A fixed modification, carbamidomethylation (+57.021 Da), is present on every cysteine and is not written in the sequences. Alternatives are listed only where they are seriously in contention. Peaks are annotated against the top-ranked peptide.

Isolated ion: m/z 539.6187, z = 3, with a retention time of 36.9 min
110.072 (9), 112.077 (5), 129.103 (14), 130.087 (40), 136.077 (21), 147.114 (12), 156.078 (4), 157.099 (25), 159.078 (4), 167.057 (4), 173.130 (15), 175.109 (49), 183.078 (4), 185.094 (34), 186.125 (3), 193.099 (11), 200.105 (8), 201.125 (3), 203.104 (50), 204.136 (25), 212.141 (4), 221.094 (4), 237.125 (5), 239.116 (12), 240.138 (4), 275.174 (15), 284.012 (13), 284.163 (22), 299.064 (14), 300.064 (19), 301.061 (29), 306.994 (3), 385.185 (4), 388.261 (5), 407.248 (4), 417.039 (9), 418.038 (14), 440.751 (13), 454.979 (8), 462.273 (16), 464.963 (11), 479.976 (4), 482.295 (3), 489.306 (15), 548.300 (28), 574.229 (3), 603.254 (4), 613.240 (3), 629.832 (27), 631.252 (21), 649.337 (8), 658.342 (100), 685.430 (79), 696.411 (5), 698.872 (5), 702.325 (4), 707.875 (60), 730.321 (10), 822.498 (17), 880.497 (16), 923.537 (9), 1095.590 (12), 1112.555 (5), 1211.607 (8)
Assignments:
147.114: y1
204.136: y2
275.174: y3
388.261: y4
489.306: y5
685.430: y7
822.498: y8
923.537: y9
462.273: y9^2
1095.590: y11
548.300: y11^2
629.832: y12^2
658.342: y13^2
707.875: y14^2
203.104: b2
129.103: y1-H2O
130.087: y1-NH3
186.125: y2-H2O
649.337: y13-H2O^2
698.872: y14-H2O^2
185.094: b2-H2O
284.163: b3-H2O
175.109: a2
157.099: internal VG
173.130: internal TV-CO
193.099: internal GY-CO
201.125: internal TV
221.094: internal GY
239.116: internal TH
110.072: imm. H
136.077: imm. Y
Peptide candidates: {"TTVGYGDTHPVTLAGK": 0.99}
PTMs: none | Monoisotopic mass: 1615.8206 Da | Precursor mass error: +8.5 ppm | Explained intensity: 74% | Backbone bonds with an ion: 12 of 15 | Species: Homo sapiens

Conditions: Species: Homo sapiens. Ions fragmented via HCD.